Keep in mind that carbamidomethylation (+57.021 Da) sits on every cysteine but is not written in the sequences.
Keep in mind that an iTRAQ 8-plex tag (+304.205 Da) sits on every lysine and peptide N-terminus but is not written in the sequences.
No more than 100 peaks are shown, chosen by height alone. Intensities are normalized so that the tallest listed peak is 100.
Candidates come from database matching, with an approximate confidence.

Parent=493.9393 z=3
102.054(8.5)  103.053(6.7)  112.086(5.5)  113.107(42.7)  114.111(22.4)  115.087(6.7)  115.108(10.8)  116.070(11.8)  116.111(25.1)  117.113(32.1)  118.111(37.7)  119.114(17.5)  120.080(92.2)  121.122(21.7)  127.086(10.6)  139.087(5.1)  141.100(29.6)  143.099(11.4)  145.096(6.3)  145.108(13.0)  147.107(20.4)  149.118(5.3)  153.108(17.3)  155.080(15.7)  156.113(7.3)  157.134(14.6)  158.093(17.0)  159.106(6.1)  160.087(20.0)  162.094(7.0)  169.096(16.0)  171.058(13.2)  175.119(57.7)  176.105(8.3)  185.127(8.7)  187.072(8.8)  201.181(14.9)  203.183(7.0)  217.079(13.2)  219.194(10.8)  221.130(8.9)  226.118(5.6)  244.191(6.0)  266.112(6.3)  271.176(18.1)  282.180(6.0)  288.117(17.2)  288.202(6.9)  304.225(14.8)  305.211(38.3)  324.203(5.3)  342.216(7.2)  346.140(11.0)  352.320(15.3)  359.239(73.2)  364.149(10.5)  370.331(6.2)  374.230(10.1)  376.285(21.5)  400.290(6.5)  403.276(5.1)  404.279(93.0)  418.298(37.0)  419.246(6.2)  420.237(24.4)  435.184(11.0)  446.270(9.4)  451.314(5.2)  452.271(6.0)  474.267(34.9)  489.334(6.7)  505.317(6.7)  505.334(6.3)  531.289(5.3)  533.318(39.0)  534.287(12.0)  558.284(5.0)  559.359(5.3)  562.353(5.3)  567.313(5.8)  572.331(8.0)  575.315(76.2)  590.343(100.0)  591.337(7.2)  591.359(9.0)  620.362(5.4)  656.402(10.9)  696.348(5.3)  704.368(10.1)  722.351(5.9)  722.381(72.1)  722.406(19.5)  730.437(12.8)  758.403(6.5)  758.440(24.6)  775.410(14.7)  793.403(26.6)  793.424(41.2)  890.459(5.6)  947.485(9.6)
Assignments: 175.12 y1 +R, 288.20 y2 +I, 359.24 y3 +A, 474.27 y4 +D, 575.32 y5 +T, 722.38 y6 +F, 793.42 y7 +A, 890.46 y8 +P, 947.49 y9 +G, 404.28 b1 +V, 533.32 b2 +E, 590.34 b3 +G, 758.44 b5 +PA, 158.09 y1-NH3, 271.18 y2-NH3, 342.22 y3-NH3, 558.28 y5-NH3, 704.37 y6-H2O, 775.41 y7-H2O, 572.33 b3-H2O, 376.29 a1, 505.33 a2, 562.35 a3, 730.44 a5, 127.09 internal GP-CO, 141.10 internal PA-CO, 155.08 internal GP, 157.13 internal AI-CO, 169.10 internal PA, 185.13 internal AI, 187.07 internal EG, 217.08 internal TD, 226.12 internal GPA, 288.12 internal TDA, 346.14 internal FTD-H2O, 364.15 internal FTD, 435.18 internal AFTD, 102.05 E immonium, 112.09 R-NH3 immonium, 305.21 whole tag, 113.11 reporter ion, 114.11 reporter ion, 115.11 reporter ion, 116.11 reporter ion, 117.11 reporter ion, 118.11 reporter ion, 119.11 reporter ion, 121.12 reporter ion
Leading candidate: VEGPAFTDAIR (99%)
PTMs: only the fixed ones
Elemental formula: C59[13C]7H106N17[15N]O20
Precursor mass error: -5.1 ppm
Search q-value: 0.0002
Protein's organism: Mus musculus
Neutral mass: 1478.796 Da
Order not fixed by the main ion series: none

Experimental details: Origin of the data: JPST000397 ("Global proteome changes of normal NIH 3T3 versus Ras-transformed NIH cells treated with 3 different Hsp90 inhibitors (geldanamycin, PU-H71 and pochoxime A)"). The sample derives from Mus musculus. For digestion, trypsin was used. The mass spectrometer used for acquisition was TripleTOF 5600.